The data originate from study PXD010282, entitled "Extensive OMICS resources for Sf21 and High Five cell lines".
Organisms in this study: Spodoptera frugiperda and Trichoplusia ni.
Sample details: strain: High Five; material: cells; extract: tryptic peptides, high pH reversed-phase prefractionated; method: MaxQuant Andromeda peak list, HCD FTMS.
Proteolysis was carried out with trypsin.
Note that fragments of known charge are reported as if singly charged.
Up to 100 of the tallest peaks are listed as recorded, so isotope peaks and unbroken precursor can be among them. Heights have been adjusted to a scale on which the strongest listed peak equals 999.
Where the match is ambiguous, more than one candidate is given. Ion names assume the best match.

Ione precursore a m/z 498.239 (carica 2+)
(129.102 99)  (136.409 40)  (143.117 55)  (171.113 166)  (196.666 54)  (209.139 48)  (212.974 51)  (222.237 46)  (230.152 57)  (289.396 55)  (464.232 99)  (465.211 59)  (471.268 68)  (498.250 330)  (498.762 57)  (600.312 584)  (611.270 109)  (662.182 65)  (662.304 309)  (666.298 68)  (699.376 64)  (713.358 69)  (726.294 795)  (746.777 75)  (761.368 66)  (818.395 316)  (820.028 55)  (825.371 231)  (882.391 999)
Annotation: 464.232 [y(4)]; 611.270 [y(5) +M(+15.99)]; 726.294 [y(6) +D]; 825.371 [y(7) +V]; 882.391 [y(8) +G]; 171.113 [b(2) +LG]; 129.102 [y(1)-H2O]; 230.152 [y(2)-H2O]; 662.304 [y(6)-CH4SO]; 761.368 [y(7)-CH4SO]; 818.395 [y(8)-CH4SO]; 143.117 [a(2)]
First choice: LGVDM(+15.99)SETK
How sure: confident
Next best: -
PTMs: oxidation on M5 | Formula: C40H70N10O17S | Calculated mass: 994.4641 Da | Intensity explained: 65% | Bond coverage: 5 of 8 | Neutral mass: 994.463 Da